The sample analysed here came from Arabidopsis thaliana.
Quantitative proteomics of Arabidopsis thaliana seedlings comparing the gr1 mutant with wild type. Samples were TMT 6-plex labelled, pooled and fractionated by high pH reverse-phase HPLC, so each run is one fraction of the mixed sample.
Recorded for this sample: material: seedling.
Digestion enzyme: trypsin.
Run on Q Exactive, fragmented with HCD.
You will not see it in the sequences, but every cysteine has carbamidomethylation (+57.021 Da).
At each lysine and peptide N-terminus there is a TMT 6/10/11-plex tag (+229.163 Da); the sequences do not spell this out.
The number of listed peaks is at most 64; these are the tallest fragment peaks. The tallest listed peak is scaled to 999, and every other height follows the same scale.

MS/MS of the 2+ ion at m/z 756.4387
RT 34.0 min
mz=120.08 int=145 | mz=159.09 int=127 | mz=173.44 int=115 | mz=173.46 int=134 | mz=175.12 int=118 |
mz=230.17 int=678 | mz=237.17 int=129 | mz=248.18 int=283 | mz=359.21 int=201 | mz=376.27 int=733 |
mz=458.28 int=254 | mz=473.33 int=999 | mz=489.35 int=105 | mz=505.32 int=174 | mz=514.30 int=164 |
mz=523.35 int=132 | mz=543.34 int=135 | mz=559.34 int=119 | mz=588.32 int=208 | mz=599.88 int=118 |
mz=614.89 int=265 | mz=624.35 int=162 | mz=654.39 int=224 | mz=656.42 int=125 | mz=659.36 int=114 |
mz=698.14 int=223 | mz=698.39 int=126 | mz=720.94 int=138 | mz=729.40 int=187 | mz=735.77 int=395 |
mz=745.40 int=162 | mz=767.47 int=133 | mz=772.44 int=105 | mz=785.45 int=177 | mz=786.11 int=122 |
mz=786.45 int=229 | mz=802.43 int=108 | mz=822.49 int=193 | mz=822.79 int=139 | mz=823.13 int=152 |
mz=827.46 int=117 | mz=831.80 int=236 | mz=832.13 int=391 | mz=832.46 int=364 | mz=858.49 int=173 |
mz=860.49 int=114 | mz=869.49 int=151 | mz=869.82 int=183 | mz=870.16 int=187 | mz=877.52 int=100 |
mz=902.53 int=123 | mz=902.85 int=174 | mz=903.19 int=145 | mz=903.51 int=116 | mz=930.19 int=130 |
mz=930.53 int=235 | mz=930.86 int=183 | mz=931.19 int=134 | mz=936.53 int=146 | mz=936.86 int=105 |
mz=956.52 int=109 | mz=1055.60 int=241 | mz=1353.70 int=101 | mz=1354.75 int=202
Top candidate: EVTWIMFK
Confidence: 99%
Close rivals: none close
Precursor mass error: +0.3 ppm
Backbone bonds with an ion: 7 of 7
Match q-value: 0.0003
From protein: 5'-methylthioadenosine/S-adenosylhomocysteine nucleosidase (MTN2, Q7XA67)
Position in protein: 46-53
Stretches of unproven order: none
Labelled peaks:
mz,ion
376.27,y1
230.17,intact tag
458.28,b2
654.39,y3
359.21,b1
858.49,b5
745.40,b4
936.53,y5-17
120.08,imm F
767.47,y4
523.35,y2
159.09,imm W
559.34,b3